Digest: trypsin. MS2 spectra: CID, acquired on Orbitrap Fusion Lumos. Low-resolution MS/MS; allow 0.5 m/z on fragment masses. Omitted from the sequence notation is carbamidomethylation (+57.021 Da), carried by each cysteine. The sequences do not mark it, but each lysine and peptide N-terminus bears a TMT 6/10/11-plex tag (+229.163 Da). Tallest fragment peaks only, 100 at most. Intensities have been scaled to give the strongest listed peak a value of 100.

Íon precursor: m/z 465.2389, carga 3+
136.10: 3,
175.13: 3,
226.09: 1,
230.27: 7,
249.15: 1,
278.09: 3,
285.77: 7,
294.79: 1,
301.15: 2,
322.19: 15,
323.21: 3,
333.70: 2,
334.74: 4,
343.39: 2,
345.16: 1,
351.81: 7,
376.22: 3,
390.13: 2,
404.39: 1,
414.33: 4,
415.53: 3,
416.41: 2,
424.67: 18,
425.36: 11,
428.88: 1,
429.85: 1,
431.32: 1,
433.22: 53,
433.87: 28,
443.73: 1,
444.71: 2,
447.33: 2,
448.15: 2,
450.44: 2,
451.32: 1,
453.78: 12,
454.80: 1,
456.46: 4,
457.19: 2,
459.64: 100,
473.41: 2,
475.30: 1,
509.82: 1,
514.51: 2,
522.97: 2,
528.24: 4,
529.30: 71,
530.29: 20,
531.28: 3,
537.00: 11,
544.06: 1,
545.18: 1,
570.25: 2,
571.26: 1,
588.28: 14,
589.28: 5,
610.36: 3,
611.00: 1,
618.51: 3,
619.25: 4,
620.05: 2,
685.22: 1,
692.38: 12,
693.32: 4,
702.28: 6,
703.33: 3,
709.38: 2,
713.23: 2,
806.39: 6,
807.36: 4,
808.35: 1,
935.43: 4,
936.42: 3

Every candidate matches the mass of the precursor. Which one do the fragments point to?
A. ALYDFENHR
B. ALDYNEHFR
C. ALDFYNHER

The answer is B. b and y ions with a match: 8 for A, 17 for B and 7 for C.

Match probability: 99%
Assigned peaks:
175.13	y_1
322.19	y_2
230.27	y_3²⁺
588.28	y_4
702.28	y_5
351.81	y_5²⁺
433.22	y_6²⁺
301.15	b_1
414.33	b_2
529.30	b_3
692.38	b_4
806.39	b_5
935.43	b_6
537.00	b_7²⁺
610.36	b_8²⁺
424.67	y_6-NH3²⁺ or y_6-H2O²⁺
136.10	imm. Y
530.29	b_3 iso1
589.28	y_4 iso1
693.32	b_4 iso1
703.33	y_5 iso1
807.36	b_5 iso1
936.42	b_6 iso1